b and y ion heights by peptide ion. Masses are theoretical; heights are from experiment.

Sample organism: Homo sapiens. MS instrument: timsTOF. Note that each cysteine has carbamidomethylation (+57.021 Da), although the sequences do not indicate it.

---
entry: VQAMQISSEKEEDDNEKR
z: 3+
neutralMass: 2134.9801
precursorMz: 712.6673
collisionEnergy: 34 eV
peak_mz: [175.119, 228.134, 299.171, 303.214, 331.167, 430.212, 546.299, 558.270, 581.770, 661.326, 671.354, 680.824, 689.808, 733.324, 776.353, 789.866, 845.419, 853.895, 905.396, 919.415, 954.934, 1018.963, 1034.438, 1162.533, 1231.599, 1378.608, 1578.724]
intensity: [30.3, 17.6, 20.5, 18.2, 24.5, 16.1, 30.8, 5.3, 26.3, 17.4, 6.3, 27.4, 20.5, 27.1, 27.6, 21.6, 35.8, 58.2, 11.6, 32.1, 100.0, 27.6, 14.2, 14.0, 17.1, 5.0, 19.2]
annotation: ["y1", "b2", "b3", "y2", "y5 2+", "b4", "y4", "b5", "y9 2+", "y5", "b6", "b12 2+", "y11 2+", "y12 2+", "y6", "y13 2+", "b8", "y14 2+", "y7", "y15 2+", "y16 2+", "y17 2+", "y8", "y9", "b11", "y11", "y13"]

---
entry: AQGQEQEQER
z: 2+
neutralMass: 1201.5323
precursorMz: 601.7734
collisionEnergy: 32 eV
peak_mz: [385.183, 561.263, 689.321, 818.364, 1003.444]
intensity: [80.2, 48.1, 100.0, 11.1, 69.1]
annotation: ["b4", "y4", "y5", "y6", "y8"]

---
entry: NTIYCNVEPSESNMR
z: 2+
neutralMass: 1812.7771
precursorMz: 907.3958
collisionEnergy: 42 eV
peak_mz: [420.202, 492.245, 723.309, 820.362, 865.387, 949.404, 994.430, 1048.473, 1091.483, 1162.516]
intensity: [100.0, 62.5, 66.7, 56.2, 24.0, 32.3, 29.2, 12.5, 37.5, 41.7]
annotation: ["y3", "b4", "y6", "y7", "b7", "y8", "b8", "y9", "b9", "y10"]

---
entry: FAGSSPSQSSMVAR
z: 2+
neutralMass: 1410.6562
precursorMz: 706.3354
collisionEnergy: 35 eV
peak_mz: [363.166, 547.251, 563.297, 650.329, 778.388, 849.374, 865.420, 962.472, 1049.504, 1067.446, 1136.536, 1193.558, 1264.595]
intensity: [87.5, 38.5, 71.9, 91.7, 81.2, 29.2, 56.2, 100.0, 34.4, 54.2, 70.8, 70.8, 57.3]
annotation: ["b4", "b6", "y5", "y6", "y7", "b9", "y8", "y9", "y10", "b11", "y11", "y12", "y13"]

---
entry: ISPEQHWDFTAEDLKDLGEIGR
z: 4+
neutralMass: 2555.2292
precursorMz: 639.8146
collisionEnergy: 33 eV
peak_mz: [345.224, 444.251, 474.267, 531.289, 555.277, 558.306, 644.373, 708.870, 759.400, 782.404, 839.918, 887.495, 932.957, 1001.487, 1065.516, 1115.605]
intensity: [47.9, 70.1, 38.3, 44.9, 46.1, 39.5, 100.0, 49.7, 47.3, 51.5, 25.8, 5.4, 50.9, 37.1, 43.7, 34.1]
annotation: ["y3", "y8 2+", "y4", "y5", "b5", "y10 2+", "y6", "y13 2+", "y7", "y14 2+", "y15 2+", "y8", "y16 2+", "y17 2+", "y18 2+", "y10"]

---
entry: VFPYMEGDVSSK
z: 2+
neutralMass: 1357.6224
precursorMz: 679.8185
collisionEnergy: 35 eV
peak_mz: [420.245, 535.272, 592.294, 638.301, 721.336, 767.343, 852.377, 1015.440, 1112.493]
intensity: [90.4, 72.2, 33.9, 100.0, 58.3, 57.4, 81.7, 51.3, 70.5]
annotation: ["y4", "y5", "y6", "b5", "y7", "b6", "y8", "y9", "y10"]

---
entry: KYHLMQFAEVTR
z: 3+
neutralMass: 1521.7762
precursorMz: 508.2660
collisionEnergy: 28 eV
peak_mz: [276.167, 375.235, 429.224, 504.278, 542.309, 575.315, 616.316, 673.349, 722.383, 801.408, 850.442]
intensity: [79.4, 92.5, 64.5, 86.9, 99.1, 56.1, 91.6, 100.0, 91.6, 28.0, 68.2]
annotation: ["y2", "y3", "b3", "y4", "b4", "y5", "y10 2+", "b5", "y6", "b6", "y7"]

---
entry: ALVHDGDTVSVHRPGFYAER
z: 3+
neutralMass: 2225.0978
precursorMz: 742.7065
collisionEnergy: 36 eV
peak_mz: [284.197, 343.169, 421.256, 536.283, 538.262, 593.304, 659.836, 694.357, 708.331, 709.370, 742.352, 742.884, 759.894, 817.408, 839.405, 845.918, 903.432, 971.961, 1021.496]
intensity: [35.6, 43.0, 27.0, 25.2, 18.7, 21.3, 32.6, 31.3, 36.5, 26.5, 28.3, 14.3, 30.9, 41.7, 9.1, 100.0, 25.7, 27.8, 33.9]
annotation: ["b3", "y5 2+", "b4", "b5", "y4", "b6", "y11 2+", "b13 2+", "b7", "y12 2+", "y6", "b14 2+", "y13 2+", "y14 2+", "y7", "y15 2+", "y16 2+", "y17 2+", "y18 2+"]